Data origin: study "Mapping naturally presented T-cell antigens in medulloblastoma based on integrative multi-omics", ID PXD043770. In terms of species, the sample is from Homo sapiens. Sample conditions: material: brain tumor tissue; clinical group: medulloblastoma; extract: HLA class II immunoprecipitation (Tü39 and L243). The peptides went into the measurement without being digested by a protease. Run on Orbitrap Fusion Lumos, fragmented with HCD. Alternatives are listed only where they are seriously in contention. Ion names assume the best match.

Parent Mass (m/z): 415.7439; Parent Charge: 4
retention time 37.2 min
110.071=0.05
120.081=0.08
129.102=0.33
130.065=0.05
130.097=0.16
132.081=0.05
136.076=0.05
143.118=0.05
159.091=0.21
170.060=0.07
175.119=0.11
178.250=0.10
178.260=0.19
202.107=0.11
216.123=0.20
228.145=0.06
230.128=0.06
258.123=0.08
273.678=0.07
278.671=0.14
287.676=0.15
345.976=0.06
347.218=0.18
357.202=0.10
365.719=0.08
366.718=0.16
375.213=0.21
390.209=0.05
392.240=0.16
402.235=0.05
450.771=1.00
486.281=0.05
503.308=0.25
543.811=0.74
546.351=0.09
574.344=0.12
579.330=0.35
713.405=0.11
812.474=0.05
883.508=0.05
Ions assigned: y1+ at 175.12, y3+ at 390.21, y6++ at 365.72, y8++ at 450.77, y9++ at 543.81, b2+ at 228.15, b3+ at 375.21, b4+ at 503.31, b5+ at 574.34, b5++ at 287.68, y6-NH3+ at 713.41, y7-NH3+ at 812.47, y8-NH3+ at 883.51, b3-H2O+ at 357.20, b4-NH3+ at 486.28, b5-H2O++ at 278.67, a3+ at 347.22, a5+ at 546.35, AW-CO internal at 230.13, AW internal at 258.12, Imm-F at 120.08, Imm-W at 159.09
Ranking:
1. RAFKAWAVARLSQR | 99%
Modified residues: none; Molecular formula: C75H122N26O17; Calculated mass: 1658.9481 Da; Error: -1.0 ppm; Explained intensity: 64%; Cleavages seen: 8 of 13; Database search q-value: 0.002; From protein: Albumin (ALB, P02768); Residues: 233-246; Protein's organism: Homo sapiens; Measured neutral mass: 1658.946 Da; Order not fixed by the main ion series: R1-A2, A7-V8, A9-L11, S12-Q13